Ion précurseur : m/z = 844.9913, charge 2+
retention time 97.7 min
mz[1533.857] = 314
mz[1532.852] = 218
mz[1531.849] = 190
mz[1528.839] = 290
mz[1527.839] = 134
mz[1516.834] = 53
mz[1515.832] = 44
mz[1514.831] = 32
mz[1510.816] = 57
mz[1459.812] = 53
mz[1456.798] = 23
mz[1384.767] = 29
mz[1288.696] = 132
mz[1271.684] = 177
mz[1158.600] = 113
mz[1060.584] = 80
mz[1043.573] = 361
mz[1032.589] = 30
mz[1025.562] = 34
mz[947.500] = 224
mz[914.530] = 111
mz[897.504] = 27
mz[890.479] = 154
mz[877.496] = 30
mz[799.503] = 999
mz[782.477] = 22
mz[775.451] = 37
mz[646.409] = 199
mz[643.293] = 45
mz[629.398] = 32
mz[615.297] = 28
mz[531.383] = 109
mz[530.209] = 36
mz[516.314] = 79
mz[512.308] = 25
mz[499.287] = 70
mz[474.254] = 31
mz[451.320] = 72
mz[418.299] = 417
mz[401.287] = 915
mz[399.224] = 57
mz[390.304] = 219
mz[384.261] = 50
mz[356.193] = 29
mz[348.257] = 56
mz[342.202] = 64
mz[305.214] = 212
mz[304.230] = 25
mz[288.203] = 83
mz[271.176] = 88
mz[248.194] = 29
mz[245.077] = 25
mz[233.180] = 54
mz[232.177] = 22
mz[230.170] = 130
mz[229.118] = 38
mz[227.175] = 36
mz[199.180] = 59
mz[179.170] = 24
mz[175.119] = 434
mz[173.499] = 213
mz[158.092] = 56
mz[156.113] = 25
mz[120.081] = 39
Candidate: (tmtpro)-ILDEDGLLDLIR
Posterior probability: 0.99
Modified residues: a TMTpro tag on the N-terminus
Backbone bonds with an ion: 11 of 11
Source protein: Replication factor C subunit 1 (Rfc1, A6JDF1)
Residues: 465-476
Order taken from the database: none
Fragment ions: 158.092 (y1-NH3), 175.119 (y1), 199.180 (int(LL-CO)), 227.175 (int(LL)), 229.118 (int(LD)), 245.077 (int(DE)), 271.176 (y2-NH3), 288.203 (y2), 305.214 (cleaved tag), 342.202 (int(LLD)), 384.261 (y3-NH3), 390.304 (a1), 399.224 (int(DGLL)), 401.287 (y3), 418.299 (b1), 499.287 (y4-NH3), 516.314 (y4), 531.383 (b2), 629.398 (y5), 646.409 (b3), 775.451 (b4), 782.477 (y7-NH3), 799.503 (y7), 890.479 (b5), 897.504 (y8-NH3), 914.530 (y8), 947.500 (b6), 1025.562 (y9-H2O), 1032.589 (a7), 1043.573 (y9), 1060.584 (b7), 1158.600 (y10), 1271.684 (y11), 1288.696 (b9)

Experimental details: Species: Rattus norvegicus. Recorded for this sample: material: whole brain. Peptides were generated by digestion with trypsin. The fragmentation method was HCD, and the measurements were made on Orbitrap Fusion.